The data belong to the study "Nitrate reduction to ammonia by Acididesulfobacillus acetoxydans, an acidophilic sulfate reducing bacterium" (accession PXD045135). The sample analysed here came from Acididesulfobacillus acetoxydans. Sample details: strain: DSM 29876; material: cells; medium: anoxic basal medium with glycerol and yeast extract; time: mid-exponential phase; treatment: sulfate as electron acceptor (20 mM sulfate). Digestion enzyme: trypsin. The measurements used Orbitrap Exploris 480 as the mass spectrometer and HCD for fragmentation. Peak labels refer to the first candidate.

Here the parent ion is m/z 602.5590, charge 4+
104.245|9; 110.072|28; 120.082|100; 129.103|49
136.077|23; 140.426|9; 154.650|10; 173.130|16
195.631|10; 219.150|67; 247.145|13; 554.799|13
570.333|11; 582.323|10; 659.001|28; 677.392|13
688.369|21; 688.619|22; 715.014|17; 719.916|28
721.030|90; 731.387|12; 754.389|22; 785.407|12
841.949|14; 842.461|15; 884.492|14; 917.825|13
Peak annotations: 570.333 is y6, 884.492 is y9, 554.799 is y11^2, 785.407 is y15^2, 841.949 is y16^2, 659.001 is y18^3, 721.030 is y20^3, 247.145 is b2, 129.103 is y1-H2O, 219.150 is a2, 110.072 is immonium H, 120.082 is immonium F, 136.077 is immonium Y
Hits:
* FVADYEIKFGESHGEKPAPTGK - 90%
Formula: C110H163N27O34
Monoisotopic mass: 2406.1856 Da
Precursor mass error: +8.8 ppm
Bonds covered: 7 of 21
Neutral mass: 2406.207 Da
Stretches of unproven order: F1-V2, A3-D4, Y5-E6, K8-E11, S12-H13, G14-K16, P17-K22